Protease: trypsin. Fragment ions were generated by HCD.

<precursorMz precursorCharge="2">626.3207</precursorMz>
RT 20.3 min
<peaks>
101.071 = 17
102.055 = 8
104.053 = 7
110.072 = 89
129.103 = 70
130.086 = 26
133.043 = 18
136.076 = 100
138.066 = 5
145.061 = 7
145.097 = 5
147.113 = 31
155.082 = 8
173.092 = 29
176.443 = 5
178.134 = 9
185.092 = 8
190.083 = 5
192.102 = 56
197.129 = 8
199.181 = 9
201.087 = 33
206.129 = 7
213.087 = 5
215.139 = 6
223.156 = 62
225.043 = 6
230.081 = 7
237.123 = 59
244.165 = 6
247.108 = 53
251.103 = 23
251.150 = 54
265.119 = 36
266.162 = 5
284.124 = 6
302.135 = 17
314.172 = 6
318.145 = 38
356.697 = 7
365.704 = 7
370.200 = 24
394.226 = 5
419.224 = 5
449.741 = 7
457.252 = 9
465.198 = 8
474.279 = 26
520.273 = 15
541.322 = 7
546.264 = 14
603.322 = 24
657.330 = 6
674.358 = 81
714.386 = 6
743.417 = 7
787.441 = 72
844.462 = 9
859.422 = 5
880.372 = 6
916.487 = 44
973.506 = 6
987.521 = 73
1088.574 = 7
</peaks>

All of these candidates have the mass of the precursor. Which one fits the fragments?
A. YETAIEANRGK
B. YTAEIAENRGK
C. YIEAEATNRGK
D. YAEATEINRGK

YTAEIAENRGK, option B. The b and y ion matches total 7 for A, 11 for B, 3 for C and 3 for D.

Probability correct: 99%
Annotation: 102.055 is imm E | 129.103 is y1-H2O | 130.086 is y1-NH3 | 136.076 is imm Y | 145.097 is int. TA-CO | 147.113 is y1 | 155.082 is int. TA-H2O | 173.092 is int. TA | 201.087 is int. AE | 237.123 is a2 | 247.108 is b2-H2O | 265.119 is b2 | 284.124 is int. TAE-H2O | 302.135 is int. TAE | 314.172 is int. AEI | 318.145 is b3-H2O | 394.226 is y7 2+ | 449.741 is y8-H2O 2+ | 457.252 is y4-NH3 | 465.198 is b4 | 474.279 is y4 | 603.322 is y5 | 657.330 is y6-NH3 | 674.358 is y6 | 787.441 is y7 | 916.487 is y8 | 987.521 is y9 | 1088.574 is y10